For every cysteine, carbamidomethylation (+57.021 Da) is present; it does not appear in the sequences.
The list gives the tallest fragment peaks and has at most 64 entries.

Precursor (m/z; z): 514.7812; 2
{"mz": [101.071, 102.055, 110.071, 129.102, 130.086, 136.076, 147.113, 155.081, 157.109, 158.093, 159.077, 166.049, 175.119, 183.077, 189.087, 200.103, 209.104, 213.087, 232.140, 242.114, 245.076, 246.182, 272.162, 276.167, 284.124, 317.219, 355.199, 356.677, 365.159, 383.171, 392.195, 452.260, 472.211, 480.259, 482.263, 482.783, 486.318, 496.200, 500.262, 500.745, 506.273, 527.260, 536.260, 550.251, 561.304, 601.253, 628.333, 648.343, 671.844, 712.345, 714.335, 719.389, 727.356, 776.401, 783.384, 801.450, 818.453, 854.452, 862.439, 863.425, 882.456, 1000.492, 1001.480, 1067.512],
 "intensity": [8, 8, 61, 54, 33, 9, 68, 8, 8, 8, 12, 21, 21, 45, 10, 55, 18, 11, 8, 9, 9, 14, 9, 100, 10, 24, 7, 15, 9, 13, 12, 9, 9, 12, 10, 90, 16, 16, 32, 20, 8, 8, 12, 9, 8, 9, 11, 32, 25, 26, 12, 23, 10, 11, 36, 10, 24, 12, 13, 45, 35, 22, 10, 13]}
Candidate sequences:
  RVPM(+15.99)PDAVK (confident, 99%)
Formula: C44H77N13O13S
Calculated mass: 1027.5485 Da
Precursor mass error: -0.6 ppm
Share of listed intensity explained: 41%
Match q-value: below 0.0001
Residues whose order the peaks leave open: R1-M4, P5-D6
Peak assignments:
  482.783 precursor-CH4SO(2+)
  147.113 y1
  129.102 y1-H2O
  783.384 b7
  882.456 b8
  130.086 y1-NH3
  500.262 b4
  648.343 b6-CH4SO
  712.345 b6
  818.453 b8-CH4SO
  317.219 y3
  719.389 b7-CH4SO
  356.677 b6(2+)
  246.182 y2
  392.195 b7(2+)
  854.452 y8-H2O
  284.124 internal-PDA
  506.273 precursor-NH3(2+)

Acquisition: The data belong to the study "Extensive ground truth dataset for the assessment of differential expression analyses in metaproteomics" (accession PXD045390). The peptides come from proteins digested with trypsin. MS/MS on Orbitrap Exploris 480, fragmentation by HCD.